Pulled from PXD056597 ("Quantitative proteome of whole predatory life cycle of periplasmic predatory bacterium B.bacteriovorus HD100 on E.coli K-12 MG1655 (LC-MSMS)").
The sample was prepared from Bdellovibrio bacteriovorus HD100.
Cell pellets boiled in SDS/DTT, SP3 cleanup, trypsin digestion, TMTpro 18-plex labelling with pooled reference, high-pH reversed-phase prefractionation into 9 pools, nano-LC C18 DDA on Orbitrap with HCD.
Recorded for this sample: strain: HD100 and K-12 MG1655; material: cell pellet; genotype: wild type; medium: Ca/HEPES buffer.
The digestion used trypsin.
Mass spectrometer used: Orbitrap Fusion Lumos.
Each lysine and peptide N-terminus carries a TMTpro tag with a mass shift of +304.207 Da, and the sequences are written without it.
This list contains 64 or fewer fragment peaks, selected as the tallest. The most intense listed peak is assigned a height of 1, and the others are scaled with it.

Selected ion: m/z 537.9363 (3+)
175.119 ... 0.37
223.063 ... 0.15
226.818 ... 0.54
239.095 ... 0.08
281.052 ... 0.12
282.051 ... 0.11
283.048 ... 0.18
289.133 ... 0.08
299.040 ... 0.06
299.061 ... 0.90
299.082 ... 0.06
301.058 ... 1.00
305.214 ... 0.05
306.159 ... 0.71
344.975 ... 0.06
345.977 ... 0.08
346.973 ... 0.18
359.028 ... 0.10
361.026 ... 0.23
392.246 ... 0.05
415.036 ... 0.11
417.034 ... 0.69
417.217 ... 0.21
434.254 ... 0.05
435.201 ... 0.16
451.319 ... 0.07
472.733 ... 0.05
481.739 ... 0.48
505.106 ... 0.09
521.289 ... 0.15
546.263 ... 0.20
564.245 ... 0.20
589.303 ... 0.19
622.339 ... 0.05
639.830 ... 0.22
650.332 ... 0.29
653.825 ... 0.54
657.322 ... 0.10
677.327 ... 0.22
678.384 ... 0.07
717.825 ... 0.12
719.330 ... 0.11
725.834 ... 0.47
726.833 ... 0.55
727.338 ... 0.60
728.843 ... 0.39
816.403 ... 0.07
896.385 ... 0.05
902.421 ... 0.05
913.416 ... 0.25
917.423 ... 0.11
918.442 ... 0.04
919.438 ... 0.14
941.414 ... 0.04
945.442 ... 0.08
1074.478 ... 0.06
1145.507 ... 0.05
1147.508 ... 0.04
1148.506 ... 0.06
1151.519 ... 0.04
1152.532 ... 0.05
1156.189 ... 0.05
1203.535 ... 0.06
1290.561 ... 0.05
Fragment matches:
m/z 175.119: y(1) +R
m/z 306.159: y(2) +M
m/z 435.201: y(3) +E
m/z 564.245: y(4) +E
m/z 677.327: y(5) +L
m/z 417.217: y(6) 2+ +R
m/z 481.739: y(7) 2+ +E
m/z 546.263: y(8) 2+ +E
m/z 392.246: b(1) +S
m/z 521.289: b(2) +E
m/z 650.332: b(3) +E
m/z 589.303: b(7) 2+
m/z 653.825: b(8) 2+ +E
m/z 289.133: y(2)-NH3
m/z 816.403: y(6)-NH3
m/z 945.442: y(7)-NH3
m/z 472.733: y(7)-H2O 2+
m/z 1074.478: y(8)-NH3
m/z 1203.535: y(9)-NH3
m/z 918.442: b(5)-NH3
m/z 622.339: a(3)
m/z 305.214: tag ion
Peptide call: SEEERLEEMR (confidence 0.99)
Elemental formula: C59[13C]7H111N17[15N]2O25S; Theoretical neutral mass: 1610.7895 Da; Share of listed intensity explained: 34%; Bond coverage: 9 of 9; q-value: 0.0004; From protein: Large Ala/Glu-rich protein (Bd1169, Q6MNR9); Neutral mass: 1610.787 Da